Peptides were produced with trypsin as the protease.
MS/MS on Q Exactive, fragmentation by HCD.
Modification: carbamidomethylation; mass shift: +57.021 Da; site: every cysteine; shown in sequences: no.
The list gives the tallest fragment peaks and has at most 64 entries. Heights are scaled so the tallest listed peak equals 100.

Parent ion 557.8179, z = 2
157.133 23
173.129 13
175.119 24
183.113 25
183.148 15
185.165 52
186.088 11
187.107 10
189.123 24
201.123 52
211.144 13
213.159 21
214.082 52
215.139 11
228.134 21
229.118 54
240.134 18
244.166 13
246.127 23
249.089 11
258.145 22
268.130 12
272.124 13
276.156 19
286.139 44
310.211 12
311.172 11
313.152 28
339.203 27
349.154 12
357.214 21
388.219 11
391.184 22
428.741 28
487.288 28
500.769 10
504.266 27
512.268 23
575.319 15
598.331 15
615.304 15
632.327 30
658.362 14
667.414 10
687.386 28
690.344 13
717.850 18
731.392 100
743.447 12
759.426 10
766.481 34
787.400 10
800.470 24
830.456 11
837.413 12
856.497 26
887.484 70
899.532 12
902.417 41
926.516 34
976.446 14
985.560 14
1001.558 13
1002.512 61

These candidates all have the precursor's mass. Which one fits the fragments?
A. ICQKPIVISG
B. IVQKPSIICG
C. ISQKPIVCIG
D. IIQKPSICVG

ISQKPIVCIG, choice C. Matched b and y ions: 2 for A, 4 for B, 7 for C and 2 for D.

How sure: 99%
Identified fragments: 173.129 a2, 183.113 b2-H2O, 189.123 y2, 201.123 b2, 311.172 b3-H2O, 349.154 y3, 658.362 y6, 667.414 b6, 766.481 b7, 926.516 b8